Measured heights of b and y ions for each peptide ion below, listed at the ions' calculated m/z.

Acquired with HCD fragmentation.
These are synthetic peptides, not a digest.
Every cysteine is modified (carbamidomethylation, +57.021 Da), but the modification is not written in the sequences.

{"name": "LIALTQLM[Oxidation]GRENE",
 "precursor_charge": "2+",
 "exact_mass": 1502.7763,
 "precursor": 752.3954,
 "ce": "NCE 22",
 "mz_array": [148.060, 227.175, 262.103, 298.213, 391.146, 411.297, 496.727, 512.344, 547.247, 557.326, 603.793, 604.269, 621.847, 639.311, 640.403, 678.869, 695.853, 751.304, 753.487, 864.388, 900.522, 957.544, 992.447, 1093.494, 1113.645, 1206.578, 1242.688, 1277.615],
 "intensity_array": [5, 64, 20, 100, 11, 36, 4, 23, 23, 4, 28, 61, 10, 70, 26, 44, 8, 52, 19, 52, 19, 3, 42, 87, 13, 27, 15, 50],
 "ann": ["y1", "b2", "y2", "b3", "y3", "b4", "y8^2", "b5", "y4", "b10^2", "y10^2", "y5", "b11^2", "y11^2", "b6", "b12^2", "y12^2", "y6", "b7", "y7", "b8", "b9", "y8", "y9", "b10", "y10", "b11", "y11"]}

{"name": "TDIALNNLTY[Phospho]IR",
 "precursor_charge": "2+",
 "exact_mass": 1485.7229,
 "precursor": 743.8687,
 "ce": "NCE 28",
 "mz_array": [175.119, 217.082, 288.203, 330.166, 401.203, 487.229, 514.287, 531.233, 543.771, 579.289, 628.330, 632.280, 635.831, 742.373, 745.364, 855.457, 859.407, 973.450, 1086.534, 1157.571, 1270.656],
 "intensity_array": [11, 27, 11, 55, 53, 1, 10, 20, 4, 1, 2, 51, 5, 5, 28, 4, 44, 100, 57, 47, 4],
 "ann": ["y1", "b2", "y2", "b3", "b4", "y7^2", "b5", "y3", "y8^2", "y9^2", "b6", "y4", "y10^2", "b7", "y5", "b8", "y6", "y7", "y8", "y9", "y10"]}

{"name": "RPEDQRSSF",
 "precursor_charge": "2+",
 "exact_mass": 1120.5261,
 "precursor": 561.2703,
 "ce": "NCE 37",
 "mz_array": [166.086, 253.118, 254.161, 383.204, 391.699, 435.215, 478.731, 483.220, 496.251, 498.231, 624.310, 626.289, 739.337, 868.380, 965.432],
 "intensity_array": [18, 12, 12, 12, 15, 6, 12, 12, 3, 100, 97, 12, 12, 9, 41],
 "ann": ["y1", "y2", "b2", "b3", "b6^2", "b7^2", "b8^2", "y8^2", "y4", "b4", "y5", "b5", "y6", "y7", "y8"]}

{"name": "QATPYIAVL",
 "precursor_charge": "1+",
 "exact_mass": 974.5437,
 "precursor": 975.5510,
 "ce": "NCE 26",
 "mz_array": [200.103, 301.151, 561.267, 674.351, 675.408, 745.388, 776.455, 844.456],
 "intensity_array": [9, 17, 25, 63, 100, 59, 21, 69],
 "ann": ["b2", "b3", "b5", "b6", "y6", "b7", "y7", "b8"]}

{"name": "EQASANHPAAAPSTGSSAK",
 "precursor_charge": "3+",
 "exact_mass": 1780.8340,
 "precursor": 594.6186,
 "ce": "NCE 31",
 "mz_array": [147.113, 218.150, 258.108, 305.182, 329.146, 367.688, 392.214, 403.206, 449.235, 522.770, 550.283, 591.299, 637.315, 648.321, 683.839, 727.355, 734.368, 738.317, 762.874, 805.405, 876.442, 947.479, 1044.532, 1048.481, 1181.591],
 "intensity_array": [5, 4, 15, 5, 3, 60, 3, 3, 9, 14, 15, 12, 25, 10, 21, 66, 82, 2, 100, 15, 12, 9, 64, 1, 1],
 "ann": ["y1", "y2", "b2", "y3", "b3", "y8^2", "y4", "y9^2", "y5", "y12^2", "y6", "y13^2", "y7", "y14^2", "y15^2", "y16^2", "y8", "b7", "y17^2", "y9", "y10", "y11", "y12", "b11", "y13"]}

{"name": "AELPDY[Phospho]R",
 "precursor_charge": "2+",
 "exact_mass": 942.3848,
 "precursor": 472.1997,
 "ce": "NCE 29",
 "mz_array": [175.119, 201.087, 314.171, 315.618, 372.160, 418.149, 533.176, 630.228, 743.312],
 "intensity_array": [3, 46, 3, 40, 10, 10, 9, 100, 17],
 "ann": ["y1", "b2", "b3", "y4^2", "y5^2", "y2", "y3", "y4", "y5"]}

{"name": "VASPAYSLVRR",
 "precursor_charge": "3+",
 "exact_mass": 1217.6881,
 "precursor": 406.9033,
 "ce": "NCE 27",
 "mz_array": [171.113, 175.119, 258.145, 397.238, 432.756, 481.283, 524.799, 560.317, 630.405, 793.468, 864.505],
 "intensity_array": [18, 6, 3, 6, 13, 53, 100, 72, 2, 1, 1],
 "ann": ["b2", "y1", "b3", "y6^2", "y7^2", "y8^2", "y9^2", "y10^2", "y5", "y6", "y7"]}

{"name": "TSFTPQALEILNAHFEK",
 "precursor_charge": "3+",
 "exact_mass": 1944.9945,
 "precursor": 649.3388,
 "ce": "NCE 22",
 "mz_array": [147.113, 189.087, 336.155, 423.224, 437.203, 560.283, 631.320, 642.851, 706.880, 745.363, 755.407, 805.930, 858.447, 879.465, 922.981, 971.531, 1100.573, 1213.658, 1284.695],
 "intensity_array": [1, 22, 5, 1, 11, 2, 1, 1, 2, 4, 100, 40, 3, 73, 10, 2, 2, 1, 1],
 "ann": ["y1", "b2", "b3", "y3", "b4", "y4", "y5", "y11^2", "y12^2", "y6", "y13^2", "y14^2", "y7", "y15^2", "y16^2", "y8", "y9", "y10", "y11"]}

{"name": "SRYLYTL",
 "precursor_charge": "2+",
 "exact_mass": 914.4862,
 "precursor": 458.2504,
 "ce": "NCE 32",
 "mz_array": [132.102, 233.150, 244.140, 392.703, 396.213, 407.204, 520.288, 683.351, 784.399],
 "intensity_array": [55, 45, 13, 8, 2, 19, 74, 100, 31],
 "ann": ["y1", "y2", "b2", "b6^2", "y3", "b3", "b4", "b5", "b6"]}

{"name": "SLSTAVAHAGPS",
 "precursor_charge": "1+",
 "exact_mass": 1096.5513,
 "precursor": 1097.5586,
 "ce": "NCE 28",
 "mz_array": [203.103, 260.124, 331.161, 460.240, 468.220, 539.257, 559.309, 630.346, 638.326, 709.363, 767.405, 838.442, 895.463, 897.442, 1010.527],
 "intensity_array": [2, 2, 5, 7, 70, 45, 9, 12, 16, 7, 64, 100, 54, 7, 5],
 "ann": ["y2", "y3", "y4", "b5", "y5", "y6", "b6", "b7", "y7", "y8", "b8", "b9", "b10", "y10", "y11"]}

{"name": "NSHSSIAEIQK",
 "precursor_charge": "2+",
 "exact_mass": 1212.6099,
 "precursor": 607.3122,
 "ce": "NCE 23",
 "mz_array": [147.113, 202.082, 275.171, 339.141, 388.255, 413.688, 426.173, 470.230, 506.775, 513.205, 517.298, 550.291, 588.335, 626.289, 697.326, 701.419, 788.451, 826.369, 875.483, 939.453, 1012.542, 1067.512],
 "intensity_array": [8, 2, 7, 12, 6, 1, 7, 1, 100, 3, 3, 12, 9, 4, 4, 4, 11, 11, 26, 9, 5, 6],
 "ann": ["y1", "b2", "y2", "b3", "y3", "b8^2", "b4", "b9^2", "y9^2", "b5", "y4", "y10^2", "y5", "b6", "b7", "y6", "y7", "b8", "y8", "b9", "y9", "b10"]}

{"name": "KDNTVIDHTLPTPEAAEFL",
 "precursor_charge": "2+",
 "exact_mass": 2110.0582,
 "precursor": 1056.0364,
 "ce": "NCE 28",
 "mz_array": [132.102, 244.129, 279.170, 358.172, 550.287, 558.288, 569.299, 668.349, 671.372, 776.383, 777.396, 781.396, 786.399, 816.915, 852.434, 877.430, 916.955, 923.458, 974.483, 990.489, 1024.506, 1087.567, 1137.590, 1325.674, 1335.690, 1440.701],
 "intensity_array": [5, 7, 24, 3, 6, 11, 3, 13, 15, 50, 22, 23, 19, 41, 54, 5, 100, 15, 44, 65, 23, 9, 71, 5, 16, 3],
 "ann": ["y1", "b2", "y2", "b3", "y5", "b5", "b10^2", "b12^2", "b6", "y7", "y14^2", "b14^2", "b7", "b15^2", "b16^2", "y8", "b17^2", "b8", "y9", "b18^2", "b9", "y10", "b10", "y12", "b12", "y13"]}